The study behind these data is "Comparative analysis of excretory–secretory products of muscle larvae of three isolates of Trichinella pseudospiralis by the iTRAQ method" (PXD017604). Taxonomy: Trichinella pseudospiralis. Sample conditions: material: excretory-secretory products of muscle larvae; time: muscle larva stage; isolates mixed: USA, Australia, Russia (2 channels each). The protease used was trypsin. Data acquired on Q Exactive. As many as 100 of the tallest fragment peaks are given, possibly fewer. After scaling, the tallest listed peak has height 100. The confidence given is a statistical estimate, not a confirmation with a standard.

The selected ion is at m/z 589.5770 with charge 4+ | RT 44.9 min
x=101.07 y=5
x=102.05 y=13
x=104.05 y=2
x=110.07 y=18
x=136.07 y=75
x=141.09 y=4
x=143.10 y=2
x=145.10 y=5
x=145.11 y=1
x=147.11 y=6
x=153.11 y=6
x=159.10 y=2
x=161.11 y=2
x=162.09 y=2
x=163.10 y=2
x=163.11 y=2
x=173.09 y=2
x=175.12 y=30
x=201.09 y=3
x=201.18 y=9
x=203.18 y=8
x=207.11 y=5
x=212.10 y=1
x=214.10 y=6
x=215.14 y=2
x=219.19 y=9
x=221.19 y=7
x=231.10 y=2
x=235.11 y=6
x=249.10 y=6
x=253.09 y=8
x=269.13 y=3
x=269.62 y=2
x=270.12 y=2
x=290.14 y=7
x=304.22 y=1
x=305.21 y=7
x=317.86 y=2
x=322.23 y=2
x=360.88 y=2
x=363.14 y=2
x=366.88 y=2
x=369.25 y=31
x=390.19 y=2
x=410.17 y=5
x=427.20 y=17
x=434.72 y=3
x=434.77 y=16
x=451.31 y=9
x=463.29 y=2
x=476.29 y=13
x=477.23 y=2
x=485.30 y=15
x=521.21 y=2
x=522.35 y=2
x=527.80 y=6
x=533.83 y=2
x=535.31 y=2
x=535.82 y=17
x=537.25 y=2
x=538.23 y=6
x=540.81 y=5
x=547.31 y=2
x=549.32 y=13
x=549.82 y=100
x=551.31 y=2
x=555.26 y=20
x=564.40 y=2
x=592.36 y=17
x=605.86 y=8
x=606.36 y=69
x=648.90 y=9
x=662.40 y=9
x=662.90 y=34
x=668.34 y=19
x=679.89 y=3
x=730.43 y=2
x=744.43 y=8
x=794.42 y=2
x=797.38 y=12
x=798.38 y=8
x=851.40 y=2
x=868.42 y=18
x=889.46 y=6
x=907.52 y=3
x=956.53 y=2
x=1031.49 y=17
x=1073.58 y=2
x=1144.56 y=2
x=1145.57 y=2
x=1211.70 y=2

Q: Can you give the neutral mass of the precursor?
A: 2354.279 Da, from (m/z − 1.00728) × 4.

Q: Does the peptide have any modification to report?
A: Yes. What should be reported: an iTRAQ 8-plex tag on the N-terminus and an iTRAQ 8-plex tag on K1.

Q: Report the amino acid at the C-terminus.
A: Arginine, symbol R.

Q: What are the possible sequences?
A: [iTRAQ8plex]-K[iTRAQ8plex]MTELLYAELQHDR
P(correct): 0.99

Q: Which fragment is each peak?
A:
549.82 b4++
136.07 immonium Y
606.36 b5++
662.90 b6++
369.25 b1++
175.12 y1+
555.26 y4+
668.34 y5+
110.07 immonium H
868.42 y7+
427.20 y3+
1031.49 y8+
434.77 b2++
485.30 b3++
476.29 b3-H2O++
102.05 immonium E
797.38 y6+
744.43 b7++
253.09 int(HD)
290.14 y2+
538.23 y4-NH3+
214.10 y3++
235.11 int(YA)
410.17 y3-NH3+
207.11 int(YA-CO)
540.81 b4-H2O++
101.07 immonium Q
434.72 y7++
269.13 y4-H2O++
201.09 int(AE)
537.25 y4-H2O+
1145.57 y9+ iso1
104.05 immonium M
1144.56 y9+
851.40 y7-NH3+
231.10 int(TE)
477.23 int(LYAE)
1211.70 b5+
390.19 y6-H2O++
269.62 y4-NH3++
956.53 b11-NH3++
173.09 int(AE-CO)

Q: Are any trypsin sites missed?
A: The missed-cleavage count is 1, with no cut after K1.

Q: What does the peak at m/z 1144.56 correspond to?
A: The ion y9+ gives the peak at m/z 1144.56; it corresponds to the last 9 residues (LYAELQHDR), charge 1+.

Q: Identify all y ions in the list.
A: y1, y2, y3, y4, y5, y6, y7, y8 and y9.

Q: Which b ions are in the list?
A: b1, b2, b3, b4, b5, b6 and b7.